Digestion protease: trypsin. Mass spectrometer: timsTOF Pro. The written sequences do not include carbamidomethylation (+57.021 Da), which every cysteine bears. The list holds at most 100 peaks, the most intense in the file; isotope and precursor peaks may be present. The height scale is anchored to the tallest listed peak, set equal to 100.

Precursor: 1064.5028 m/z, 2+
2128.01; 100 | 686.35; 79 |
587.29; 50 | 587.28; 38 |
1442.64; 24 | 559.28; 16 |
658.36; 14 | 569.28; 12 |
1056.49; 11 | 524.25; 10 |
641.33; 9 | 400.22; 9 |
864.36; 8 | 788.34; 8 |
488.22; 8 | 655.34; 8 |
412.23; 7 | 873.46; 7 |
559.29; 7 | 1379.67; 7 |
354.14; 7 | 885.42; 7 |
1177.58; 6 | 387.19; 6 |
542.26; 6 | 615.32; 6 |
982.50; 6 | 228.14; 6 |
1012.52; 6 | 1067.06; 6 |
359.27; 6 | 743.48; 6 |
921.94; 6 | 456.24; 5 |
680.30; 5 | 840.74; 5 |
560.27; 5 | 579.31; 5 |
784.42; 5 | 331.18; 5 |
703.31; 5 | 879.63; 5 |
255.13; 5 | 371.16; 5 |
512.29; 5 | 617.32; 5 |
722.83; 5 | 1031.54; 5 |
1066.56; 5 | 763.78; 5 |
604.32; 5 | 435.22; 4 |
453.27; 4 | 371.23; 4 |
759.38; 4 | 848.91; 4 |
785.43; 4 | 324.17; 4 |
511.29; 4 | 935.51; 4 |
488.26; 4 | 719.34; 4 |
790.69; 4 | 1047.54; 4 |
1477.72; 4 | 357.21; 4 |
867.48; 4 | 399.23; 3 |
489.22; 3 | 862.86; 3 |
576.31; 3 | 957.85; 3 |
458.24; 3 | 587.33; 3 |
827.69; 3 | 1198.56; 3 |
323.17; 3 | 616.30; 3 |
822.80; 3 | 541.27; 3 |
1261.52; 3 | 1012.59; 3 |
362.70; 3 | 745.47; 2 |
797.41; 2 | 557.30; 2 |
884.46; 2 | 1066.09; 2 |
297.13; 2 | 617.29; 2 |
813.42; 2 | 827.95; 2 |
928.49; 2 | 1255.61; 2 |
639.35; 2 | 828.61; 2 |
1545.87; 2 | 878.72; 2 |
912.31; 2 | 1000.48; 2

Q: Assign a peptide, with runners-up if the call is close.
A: MGVAEVVPM[+15.9949]DTDLDFTFPK
Conf.: almost certain, 99%

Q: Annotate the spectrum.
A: 686.35 [b_7] | 587.28 [b_6] | 1442.64 [y_12] | 658.36 [a_7] | 569.28 [b_6-H2O] | 488.22 [b_5] | 559.29 [a_6] | 885.42 [y_15 2+] | 542.26 [y_9 2+] | 982.50 [y_8] | 228.14 [GVA internal] | 1477.72 [y_13-CH4SO] | 489.22 [b_5 M+1] | 1198.56 [y_10] | 639.35 [y_5]